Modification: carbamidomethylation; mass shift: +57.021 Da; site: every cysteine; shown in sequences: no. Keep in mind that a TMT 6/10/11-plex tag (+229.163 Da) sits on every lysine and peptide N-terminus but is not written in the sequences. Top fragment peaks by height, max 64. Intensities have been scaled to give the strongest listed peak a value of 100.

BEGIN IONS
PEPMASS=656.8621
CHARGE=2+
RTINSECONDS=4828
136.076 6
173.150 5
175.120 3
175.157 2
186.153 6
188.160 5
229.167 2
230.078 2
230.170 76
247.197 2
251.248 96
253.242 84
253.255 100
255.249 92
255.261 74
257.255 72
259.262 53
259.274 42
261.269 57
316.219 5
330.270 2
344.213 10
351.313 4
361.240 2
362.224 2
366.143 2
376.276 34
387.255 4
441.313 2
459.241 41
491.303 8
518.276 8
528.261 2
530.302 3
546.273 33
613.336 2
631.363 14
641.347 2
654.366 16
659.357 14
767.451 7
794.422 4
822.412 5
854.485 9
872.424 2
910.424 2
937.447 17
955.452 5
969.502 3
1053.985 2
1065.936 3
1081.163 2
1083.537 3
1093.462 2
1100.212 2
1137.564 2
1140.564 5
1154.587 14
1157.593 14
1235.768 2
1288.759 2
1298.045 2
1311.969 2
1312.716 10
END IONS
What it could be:
* NDSIYDK: very likely
PTMs: only the fixed ones
Formula: C52[13C]8H95N11[15N]2O19
Precursor mass error: +1.5 ppm
Share of listed intensity explained: 29%
Bonds covered: 6 of 6
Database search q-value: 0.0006
Residues the ladder does not order: none
Ions assigned:
ion	m/z
immonium Y	136.076
cleaved tag	230.170
a1	316.219
b1	344.213
y1	376.276
b2	459.241
y2	491.303
a3	518.276
b3-H2O	528.261
b3	546.273
a4	631.363
b4-H2O	641.347
y3	654.366
b4	659.357
y4	767.451
a5	794.422
b5	822.412
y5	854.485
b6	937.447
y6	969.502
precursor	1312.716

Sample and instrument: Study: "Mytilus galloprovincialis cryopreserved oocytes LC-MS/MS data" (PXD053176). The analysed material came from Mytilus galloprovincialis. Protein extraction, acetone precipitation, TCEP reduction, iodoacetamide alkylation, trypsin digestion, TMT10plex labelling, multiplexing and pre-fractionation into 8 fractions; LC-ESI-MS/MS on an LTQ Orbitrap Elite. Sample conditions: material: oocytes; multiplexed conditions: seawater control, DMSO 1.5 M, ethylene glycol 1.5 M, each cryoprotectant with flash freezing or monitored slow freezing; fraction: 2. Digestion enzyme: trypsin. Acquired on LTQ Orbitrap Elite.